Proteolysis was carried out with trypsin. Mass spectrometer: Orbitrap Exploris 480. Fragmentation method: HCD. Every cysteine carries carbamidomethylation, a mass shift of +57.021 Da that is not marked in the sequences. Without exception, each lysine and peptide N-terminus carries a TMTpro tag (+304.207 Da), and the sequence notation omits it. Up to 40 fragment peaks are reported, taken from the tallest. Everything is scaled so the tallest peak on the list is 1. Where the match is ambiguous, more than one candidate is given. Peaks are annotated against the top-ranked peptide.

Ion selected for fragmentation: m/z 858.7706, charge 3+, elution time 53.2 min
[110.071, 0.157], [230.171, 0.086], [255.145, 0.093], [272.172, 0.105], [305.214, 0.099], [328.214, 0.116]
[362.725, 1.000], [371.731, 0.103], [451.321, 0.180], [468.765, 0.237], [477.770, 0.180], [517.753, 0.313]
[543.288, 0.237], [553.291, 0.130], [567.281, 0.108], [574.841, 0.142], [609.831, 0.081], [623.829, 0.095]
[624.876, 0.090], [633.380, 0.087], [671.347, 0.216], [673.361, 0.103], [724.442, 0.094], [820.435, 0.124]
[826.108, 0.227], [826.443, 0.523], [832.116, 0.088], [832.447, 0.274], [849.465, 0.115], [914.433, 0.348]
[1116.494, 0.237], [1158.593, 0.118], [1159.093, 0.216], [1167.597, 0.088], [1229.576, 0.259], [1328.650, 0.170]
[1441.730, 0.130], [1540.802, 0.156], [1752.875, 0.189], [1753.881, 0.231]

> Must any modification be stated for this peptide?
Affirmative: phosphorylation on S4.

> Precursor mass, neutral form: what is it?
M = (m/z − 1.00728) × 3 = 2573.290 Da.

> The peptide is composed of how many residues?
A total of 20 residues.

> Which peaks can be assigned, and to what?
272.172 is y2, 543.288 is y5, 671.347 is y6, 914.433 is y8, 1116.494 is y10, 1229.576 is y11, 1328.650 is y12, 1441.730 is y13, 1540.802 is y14, 1752.875 is y16, 328.214 is b3++, 517.753 is b6++, 623.829 is b8++, 673.361 is b9++, 255.145 is y2-NH3, 724.442 is b4-H3PO4, 362.725 is b4-H3PO4++, 468.765 is b6-H3PO4++, 574.841 is b8-H3PO4++, 826.108 is precursor-H3PO4+++, 305.214 is tag ion, 826.443 is precursor-H3PO4+++ isotope, 1753.881 is y16 isotope

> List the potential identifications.
RPPS[Phospho]PDVIVLSDNEQPSSPR
Conf.: 99%

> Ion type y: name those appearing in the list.
y2, y5, y6, y8, y10, y11, y12, y13, y14 and y16.

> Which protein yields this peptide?
Transcriptional repressor p66-alpha (GATAD2A, Q86YP4), residues 97 to 116.

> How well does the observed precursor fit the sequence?
The deviation from the calculated m/z of 858.7677 is +3.4 ppm.